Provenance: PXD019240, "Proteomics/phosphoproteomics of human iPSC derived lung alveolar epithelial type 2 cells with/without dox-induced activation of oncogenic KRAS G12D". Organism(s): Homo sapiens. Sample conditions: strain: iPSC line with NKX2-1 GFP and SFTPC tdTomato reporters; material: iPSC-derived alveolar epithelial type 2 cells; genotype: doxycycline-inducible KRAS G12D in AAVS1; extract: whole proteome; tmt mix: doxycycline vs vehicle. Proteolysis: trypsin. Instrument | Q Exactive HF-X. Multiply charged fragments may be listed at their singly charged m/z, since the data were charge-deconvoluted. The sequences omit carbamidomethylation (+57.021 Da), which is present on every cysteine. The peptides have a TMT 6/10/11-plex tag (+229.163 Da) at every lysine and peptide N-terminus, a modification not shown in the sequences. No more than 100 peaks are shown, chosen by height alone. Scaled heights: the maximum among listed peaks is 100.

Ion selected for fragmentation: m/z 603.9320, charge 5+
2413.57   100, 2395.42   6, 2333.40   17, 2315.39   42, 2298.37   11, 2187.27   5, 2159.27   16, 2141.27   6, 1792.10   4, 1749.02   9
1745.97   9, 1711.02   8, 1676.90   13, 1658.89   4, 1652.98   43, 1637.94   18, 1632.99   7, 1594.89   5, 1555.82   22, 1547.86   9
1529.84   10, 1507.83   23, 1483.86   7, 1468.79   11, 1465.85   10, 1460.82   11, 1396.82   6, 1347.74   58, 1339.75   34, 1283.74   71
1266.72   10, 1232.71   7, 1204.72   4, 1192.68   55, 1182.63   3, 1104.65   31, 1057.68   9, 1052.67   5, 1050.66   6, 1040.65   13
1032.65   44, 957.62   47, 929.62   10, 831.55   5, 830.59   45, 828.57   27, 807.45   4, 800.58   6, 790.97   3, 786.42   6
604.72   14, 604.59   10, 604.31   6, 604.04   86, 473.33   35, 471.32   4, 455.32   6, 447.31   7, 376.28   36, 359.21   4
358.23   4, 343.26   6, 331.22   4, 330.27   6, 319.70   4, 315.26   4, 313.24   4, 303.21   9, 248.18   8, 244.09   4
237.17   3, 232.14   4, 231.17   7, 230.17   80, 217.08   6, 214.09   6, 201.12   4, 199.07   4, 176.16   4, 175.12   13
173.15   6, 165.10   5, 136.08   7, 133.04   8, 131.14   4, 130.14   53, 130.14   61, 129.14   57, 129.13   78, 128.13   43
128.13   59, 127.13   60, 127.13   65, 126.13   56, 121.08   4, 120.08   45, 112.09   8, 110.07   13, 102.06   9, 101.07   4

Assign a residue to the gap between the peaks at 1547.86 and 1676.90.
Spacing 129.04 -> glutamate (E), residue mass 129.04.

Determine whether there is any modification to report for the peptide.
Yes, it bears oxidation on M5.

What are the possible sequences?
LQKEM(+15.99)QDLSEFCSDKPK, probability 0.99

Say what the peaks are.
376.28: y1 +K | 473.33: y2 +P | 237.17: y2^2+ | 830.59: y3 +K | 1032.65: y5 +SD | 1192.68: y6 +C | 1339.75: y7 +F | 1468.79: y8 +E | 1555.82: y9 +S | 343.26: b1 +L | 471.32: b2 +Q | 828.57: b3 +K | 957.62: b4 +E | 1104.65: b5 +M(+15.99) | 1232.71: b6 +Q | 1347.74: b7 +D | 1460.82: b8 +L | 1547.86: b9 +S | 1676.90: b10 +E | 455.32: y2-18 | 1040.65: b5-64 | 1283.74: b7-64 | 1396.82: b8-64 | 1483.86: b9-64 | 1529.84: b9-18 | 1658.89: b10-18 | 315.26: a1 | 800.58: a3 | 929.62: a4 | 1204.72: a6 | 199.07: int(SE-18) | 201.12: int(LS) | 217.08: int(SE) | 244.09: int(QD) | 101.07: imm(Q) | 102.06: imm(E) | 120.08: imm(F) | 133.04: imm(C(cam)) | 230.17: whole tag | 126.13: tag reporter | 127.13: tag reporter | 127.13: tag reporter | 128.13: tag reporter | 128.13: tag reporter | 129.13: tag reporter | 129.14: tag reporter | 130.14: tag reporter | 130.14: tag reporter | 131.14: tag reporter | 121.08: imm(F) isotope | 231.17: whole tag isotope

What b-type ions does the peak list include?
b1, b2, b3, b4, b5, b6, b7, b8, b9 and b10.

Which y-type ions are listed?
y1, y2, y3, y5, y6, y7, y8 and y9.